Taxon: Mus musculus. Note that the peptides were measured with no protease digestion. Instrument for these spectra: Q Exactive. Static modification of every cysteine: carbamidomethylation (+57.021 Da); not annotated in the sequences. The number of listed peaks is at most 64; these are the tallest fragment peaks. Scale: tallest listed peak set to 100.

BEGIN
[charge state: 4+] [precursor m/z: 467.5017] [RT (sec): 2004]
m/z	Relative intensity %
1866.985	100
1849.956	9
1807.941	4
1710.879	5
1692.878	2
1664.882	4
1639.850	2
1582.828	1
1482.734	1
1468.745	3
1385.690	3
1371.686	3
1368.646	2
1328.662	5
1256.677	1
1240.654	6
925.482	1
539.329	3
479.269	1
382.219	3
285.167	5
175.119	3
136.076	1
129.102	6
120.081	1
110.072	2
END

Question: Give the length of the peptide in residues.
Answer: 17 residues.

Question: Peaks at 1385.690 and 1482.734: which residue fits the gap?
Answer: The residue matching the gap of 97.044 is proline (P), residue mass 97.053.

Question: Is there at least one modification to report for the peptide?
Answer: Negative.

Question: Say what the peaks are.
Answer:
mz,ion
175.119,y(1) +R
539.329,y(5)
1582.828,y(14)
1639.850,y(15) +G
1710.879,y(16) +A
285.167,b(3) +RAG
382.219,b(4) +P
479.269,b(5) +P
1328.662,b(12)
1385.690,b(13) +G
1482.734,b(14) +P
1692.878,b(16) +PL
1240.654,y(11)-NH3
1371.686,y(12)-NH3
1468.745,y(13)-NH3
1368.646,b(13)-NH3
1664.882,a(16)
1866.985,p
120.081,imm(F)

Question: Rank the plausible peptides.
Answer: RAGPPMGSRFRDGPPLR (secure, 99%)

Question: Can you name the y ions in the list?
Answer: y1, y5, y14, y15 and y16.

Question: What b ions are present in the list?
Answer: b3, b4, b5, b12, b13, b14 and b16.